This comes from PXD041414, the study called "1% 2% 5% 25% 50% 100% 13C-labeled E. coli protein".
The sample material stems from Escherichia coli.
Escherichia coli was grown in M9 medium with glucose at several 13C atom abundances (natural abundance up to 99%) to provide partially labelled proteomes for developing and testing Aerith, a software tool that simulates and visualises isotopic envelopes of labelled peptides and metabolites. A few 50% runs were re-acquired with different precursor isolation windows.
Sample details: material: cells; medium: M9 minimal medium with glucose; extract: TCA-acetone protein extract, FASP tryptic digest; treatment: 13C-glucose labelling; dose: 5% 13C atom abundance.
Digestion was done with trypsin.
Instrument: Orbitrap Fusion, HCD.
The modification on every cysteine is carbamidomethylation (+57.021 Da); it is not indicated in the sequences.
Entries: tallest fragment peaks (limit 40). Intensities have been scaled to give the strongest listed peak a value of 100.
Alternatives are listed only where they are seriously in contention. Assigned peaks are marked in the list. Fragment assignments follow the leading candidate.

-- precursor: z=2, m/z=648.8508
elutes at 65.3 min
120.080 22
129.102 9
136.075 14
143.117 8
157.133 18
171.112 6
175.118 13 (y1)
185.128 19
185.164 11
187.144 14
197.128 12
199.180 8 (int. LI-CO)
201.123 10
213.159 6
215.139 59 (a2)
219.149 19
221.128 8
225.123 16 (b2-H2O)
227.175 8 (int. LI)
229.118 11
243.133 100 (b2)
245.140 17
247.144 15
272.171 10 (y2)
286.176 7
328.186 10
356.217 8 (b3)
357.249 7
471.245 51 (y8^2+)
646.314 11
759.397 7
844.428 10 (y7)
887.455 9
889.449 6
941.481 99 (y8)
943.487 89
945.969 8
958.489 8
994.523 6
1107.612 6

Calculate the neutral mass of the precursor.
Using (m/z − 1.00728) × 2, the mass is 1295.687 Da.

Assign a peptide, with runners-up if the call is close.
ELIPGSELWPR 0.99